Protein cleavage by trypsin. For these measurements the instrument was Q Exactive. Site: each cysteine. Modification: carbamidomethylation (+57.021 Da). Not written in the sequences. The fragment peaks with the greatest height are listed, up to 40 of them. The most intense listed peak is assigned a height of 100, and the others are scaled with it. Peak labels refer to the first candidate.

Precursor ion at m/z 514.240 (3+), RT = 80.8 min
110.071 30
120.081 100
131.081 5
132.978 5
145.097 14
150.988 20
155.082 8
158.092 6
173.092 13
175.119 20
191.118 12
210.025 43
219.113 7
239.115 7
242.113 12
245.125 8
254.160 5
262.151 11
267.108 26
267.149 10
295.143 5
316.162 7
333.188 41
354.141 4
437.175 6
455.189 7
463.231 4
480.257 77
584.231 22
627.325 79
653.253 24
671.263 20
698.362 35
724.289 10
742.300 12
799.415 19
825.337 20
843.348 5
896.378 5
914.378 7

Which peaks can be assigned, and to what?
| m/z | ion |
|---|---|
| 120.08 | immonium F |
| 627.33 | y5 |
| 480.26 | y4 |
| 333.19 | y3 |
| 698.36 | y6 |
| 110.07 | immonium H |
| 267.11 | b2 |
| 653.25 | b6-H2O |
| 584.23 | b5 |
| 175.12 | y1 |
| 825.34 | b8-H2O |
| 671.26 | b6 |
| 799.42 | y7 |
| 145.10 | internal AT-CO |
| 173.09 | internal AT |
| 742.30 | b7 |
| 191.12 | internal AF-CO |
| 262.15 | y2 |
| 724.29 | b7-H2O |
| 267.15 | internal FF-CO |
| 245.13 | y2-NH3 |
| 155.08 | internal AT-H2O |
| 316.16 | y3-NH3 |
| 455.19 | b4 |
| 914.38 | b9 |
| 219.11 | internal AF |
| 239.12 | a2 |
| 158.09 | y1-NH3 |
| 437.18 | b4-H2O |
| 295.14 | internal FF |
| 896.38 | b9-H2O |
| 843.35 | b8 |
| 354.14 | b3 |
| 463.23 | y4-NH3 |

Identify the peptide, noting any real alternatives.
HESTESATAFFASR [almost certain, 99%]

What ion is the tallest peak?
Ion immonium F is the peak at m/z 120.081: the immonium ion of phenylalanine.

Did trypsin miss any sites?
No site was missed.